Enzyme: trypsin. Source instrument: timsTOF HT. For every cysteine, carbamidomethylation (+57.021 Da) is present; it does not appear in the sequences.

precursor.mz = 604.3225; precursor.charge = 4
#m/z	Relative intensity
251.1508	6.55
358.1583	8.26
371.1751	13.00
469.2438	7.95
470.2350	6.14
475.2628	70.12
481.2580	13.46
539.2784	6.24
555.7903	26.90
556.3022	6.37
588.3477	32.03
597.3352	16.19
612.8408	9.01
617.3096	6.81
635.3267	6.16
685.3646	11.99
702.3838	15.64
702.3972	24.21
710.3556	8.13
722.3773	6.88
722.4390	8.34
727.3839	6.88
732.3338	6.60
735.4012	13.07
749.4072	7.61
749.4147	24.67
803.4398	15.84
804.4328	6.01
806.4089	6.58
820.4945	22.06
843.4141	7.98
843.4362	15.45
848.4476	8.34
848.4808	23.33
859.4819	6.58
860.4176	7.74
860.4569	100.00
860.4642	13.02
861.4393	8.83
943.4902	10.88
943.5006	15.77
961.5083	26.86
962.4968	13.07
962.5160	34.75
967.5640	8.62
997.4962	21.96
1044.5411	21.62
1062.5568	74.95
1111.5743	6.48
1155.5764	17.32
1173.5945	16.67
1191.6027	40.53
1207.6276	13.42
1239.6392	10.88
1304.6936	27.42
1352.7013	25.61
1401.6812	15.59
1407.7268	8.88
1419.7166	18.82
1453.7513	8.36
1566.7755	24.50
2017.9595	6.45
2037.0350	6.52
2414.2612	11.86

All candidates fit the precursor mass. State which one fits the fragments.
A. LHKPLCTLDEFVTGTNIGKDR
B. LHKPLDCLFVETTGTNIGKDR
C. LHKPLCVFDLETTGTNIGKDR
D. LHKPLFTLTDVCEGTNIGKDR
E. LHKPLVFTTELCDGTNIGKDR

The answer is C. Series b and y, matched ions: 13 for A, 14 for B, 21 for C, 7 for D and 7 for E.

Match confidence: 99%
Fragment ions: y8 (860.4569), y10 (1062.5568), y4 (475.2628), y11 (1191.6027), y5 (588.3477), y12 (1304.6936), b9^2 (555.7903), y9 (961.5083), b11 (1352.7013), b6 (749.4147), y14 (1566.7755), b7 (848.4808), y10-H2O (1044.5411), y13 (1419.7166), y11-H2O (1173.5945), y7 (803.4398), y9-H2O (943.5006), y6 (702.3838), y13-H2O (1401.6812), y8-NH3 (843.4362), y9^2 (481.2580), prec^2 (1207.6276), internal PLC (371.1751), y6-NH3 (685.3646), prec (2414.2612), b12 (1453.7513), y13^2 (710.3556), b12^2 (727.3839), internal PLCVF (617.3096), b14^2 (806.4089), b2 (251.1508), b20-H2O^2 (1111.5743)